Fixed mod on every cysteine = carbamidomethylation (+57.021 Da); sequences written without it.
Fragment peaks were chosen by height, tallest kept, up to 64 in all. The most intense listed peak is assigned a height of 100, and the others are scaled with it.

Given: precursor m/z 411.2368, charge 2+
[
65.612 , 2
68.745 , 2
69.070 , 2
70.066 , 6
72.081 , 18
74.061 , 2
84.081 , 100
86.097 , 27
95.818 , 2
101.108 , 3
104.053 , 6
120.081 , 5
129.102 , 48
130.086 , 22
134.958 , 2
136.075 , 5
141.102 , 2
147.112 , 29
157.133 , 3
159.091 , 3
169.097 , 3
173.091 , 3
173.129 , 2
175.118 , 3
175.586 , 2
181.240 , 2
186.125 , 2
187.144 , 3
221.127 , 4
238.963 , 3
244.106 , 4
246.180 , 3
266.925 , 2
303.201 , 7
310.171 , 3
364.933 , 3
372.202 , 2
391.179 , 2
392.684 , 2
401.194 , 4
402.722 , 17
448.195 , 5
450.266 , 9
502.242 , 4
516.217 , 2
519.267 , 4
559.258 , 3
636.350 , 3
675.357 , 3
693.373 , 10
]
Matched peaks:
84.081	Imm-K-NH3
129.102	y1-H2O
147.112	y1
130.086	y1-NH3
72.081	Imm-V
402.722	parent-NH3^2
693.373	y6
450.266	y4
303.201	y3
120.081	Imm-F
448.195	int. GWFG
519.267	b4
502.242	b4-NH3
559.258	b5-NH3
246.180	y2
159.091	Imm-W
169.097	b2-NH3
101.108	a1
636.350	y5
675.357	b6
310.171	y5-NH3^2
372.202	b3
186.125	b2
Peptide call: KGWFGVK, 99%
PTMs: none; Molecular formula: C41H60N10O8; Error: -0.6 ppm; Backbone bonds with an ion: 6 of 6; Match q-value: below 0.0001; Source protein: Multifunctional fusion protein (secD, A0ABN3ZG29); Organism: Bacillus atrophaeus; Order not shown by the fragments: none

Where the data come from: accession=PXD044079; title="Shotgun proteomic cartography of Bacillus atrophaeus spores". This sample is of Bacillus atrophaeus ATCC 9372 origin. Sample details: strain: ATCC 9372; material: spores; extract: SDS-PAGE single band, trypsin digest. The proteins were cleaved with trypsin. Tandem mass spectra were obtained on Q Exactive HF.